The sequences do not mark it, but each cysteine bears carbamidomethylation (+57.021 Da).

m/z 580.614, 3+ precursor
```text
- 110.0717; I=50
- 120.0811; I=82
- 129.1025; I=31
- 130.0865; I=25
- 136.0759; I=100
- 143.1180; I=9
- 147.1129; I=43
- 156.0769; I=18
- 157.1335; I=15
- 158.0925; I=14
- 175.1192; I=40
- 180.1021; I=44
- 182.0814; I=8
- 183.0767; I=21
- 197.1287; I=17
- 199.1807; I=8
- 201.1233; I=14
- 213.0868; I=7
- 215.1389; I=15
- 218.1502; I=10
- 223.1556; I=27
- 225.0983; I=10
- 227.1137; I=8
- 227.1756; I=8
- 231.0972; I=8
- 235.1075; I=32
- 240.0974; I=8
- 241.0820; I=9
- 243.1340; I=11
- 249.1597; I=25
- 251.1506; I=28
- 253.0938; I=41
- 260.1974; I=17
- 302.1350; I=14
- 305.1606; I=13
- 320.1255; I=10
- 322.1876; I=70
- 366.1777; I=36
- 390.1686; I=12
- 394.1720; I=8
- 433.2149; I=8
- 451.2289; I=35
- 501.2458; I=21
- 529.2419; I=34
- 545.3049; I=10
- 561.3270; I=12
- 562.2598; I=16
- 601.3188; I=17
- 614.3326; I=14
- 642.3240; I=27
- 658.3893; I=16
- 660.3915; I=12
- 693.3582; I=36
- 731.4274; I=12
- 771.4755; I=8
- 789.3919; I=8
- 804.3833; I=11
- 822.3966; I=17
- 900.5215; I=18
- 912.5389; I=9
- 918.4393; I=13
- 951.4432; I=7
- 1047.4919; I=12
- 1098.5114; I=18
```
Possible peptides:
* YIDHIFEELEEFR 0.99
Calculated monoisotopic mass: 1738.8203 Da; Intensity explained: 62%; Precursor neutral mass: 1738.820 Da; Order taken from the database: Y1-H4, L9-E10
Fragment ions: H immonium (110.0717), F immonium (120.0811), Y immonium (136.0759), y1-NH3 (158.0925), y1 (175.1192), internal EL-CO (215.1389), internal HI-CO (223.1556), internal DH-CO (225.0983), internal EL (243.1340), a2 (249.1597), internal HI (251.1506), internal DH (253.0938), y2-NH3 (305.1606), y2 (322.1876), internal IDH (366.1777), y3-H2O (433.2149), y3 (451.2289), a4 (501.2458), b4 (529.2419), y4-H2O (562.2598), a5 (614.3326), b5 (642.3240), y5 (693.3582), b6 (789.3919), y6-H2O (804.3833), y6 (822.3966), b7 (918.4393), y7 (951.4432), b8 (1047.4919), y8 (1098.5114)

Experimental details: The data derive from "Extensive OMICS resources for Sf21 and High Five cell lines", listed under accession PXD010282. Species in the dataset: Spodoptera frugiperda and Trichoplusia ni. Conditions of this sample: strain: Sf21; material: cells; extract: tryptic peptides, high pH reversed-phase prefractionated; method: MaxQuant Andromeda peak list, HCD FTMS. Digestion was done with trypsin. Note that fragments of known charge are reported as if singly charged.